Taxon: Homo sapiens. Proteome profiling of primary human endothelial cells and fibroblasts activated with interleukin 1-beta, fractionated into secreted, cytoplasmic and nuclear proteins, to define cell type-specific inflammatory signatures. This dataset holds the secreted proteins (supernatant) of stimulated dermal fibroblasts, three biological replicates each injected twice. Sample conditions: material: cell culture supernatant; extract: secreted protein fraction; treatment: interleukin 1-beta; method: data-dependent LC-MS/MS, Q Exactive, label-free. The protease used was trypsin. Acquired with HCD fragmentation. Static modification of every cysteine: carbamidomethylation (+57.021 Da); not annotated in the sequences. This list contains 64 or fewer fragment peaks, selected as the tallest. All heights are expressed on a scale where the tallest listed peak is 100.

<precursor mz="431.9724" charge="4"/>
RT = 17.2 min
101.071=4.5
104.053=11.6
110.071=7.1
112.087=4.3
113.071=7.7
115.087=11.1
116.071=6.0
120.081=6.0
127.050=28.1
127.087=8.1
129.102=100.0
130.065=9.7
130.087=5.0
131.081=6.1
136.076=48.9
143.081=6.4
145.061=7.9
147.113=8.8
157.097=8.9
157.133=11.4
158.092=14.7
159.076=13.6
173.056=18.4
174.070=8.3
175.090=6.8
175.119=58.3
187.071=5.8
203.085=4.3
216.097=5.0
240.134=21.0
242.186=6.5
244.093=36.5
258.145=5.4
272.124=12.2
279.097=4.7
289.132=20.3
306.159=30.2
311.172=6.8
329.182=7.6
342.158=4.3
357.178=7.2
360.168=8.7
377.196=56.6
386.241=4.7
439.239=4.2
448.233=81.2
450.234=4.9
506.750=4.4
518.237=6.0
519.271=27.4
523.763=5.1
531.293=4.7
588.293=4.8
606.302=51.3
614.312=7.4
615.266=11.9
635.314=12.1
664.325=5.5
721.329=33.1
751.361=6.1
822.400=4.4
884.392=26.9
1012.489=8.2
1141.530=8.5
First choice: VGDALKEKYDSAAAMR
Reliability: very strong
Monoisotopic mass: 1723.8563 Da | Matched intensity: 81% | Taxon: Homo sapiens | Precursor neutral mass: 1723.860 Da | Order not fixed by the main ion series: V1-G2, A4-L5
Ions assigned: 104.053 -> imm. M; 112.087 -> imm. R-NH3; 115.087 -> int(AA-CO); 129.102 -> a2; 131.081 -> int(SA-CO); 136.076 -> imm. Y; 143.081 -> int(AA); 145.061 -> int(GD-CO); 157.097 -> b2; 158.092 -> y1-NH3; 159.076 -> int(SA); 173.056 -> int(GD); 175.090 -> int(AM-CO); 175.119 -> y1; 187.071 -> int(DA); 203.085 -> int(AM); 240.134 -> int(KE-H2O); 242.186 -> int(LK); 244.093 -> int(GDA); 258.145 -> int(KE); 272.124 -> b3; 279.097 -> int(YD); 289.132 -> y2-NH3; 306.159 -> y2; 357.178 -> int(GDAL); 360.168 -> y3-NH3; 377.196 -> y3; 386.241 -> int(KEK); 448.233 -> y4; 450.234 -> b13^3; 506.750 -> y9^2; 519.271 -> y5; 588.293 -> y6-H2O; 606.302 -> y6; 635.314 -> y11^2; 721.329 -> y7; 884.392 -> y8; 1012.489 -> y9; 1141.530 -> y10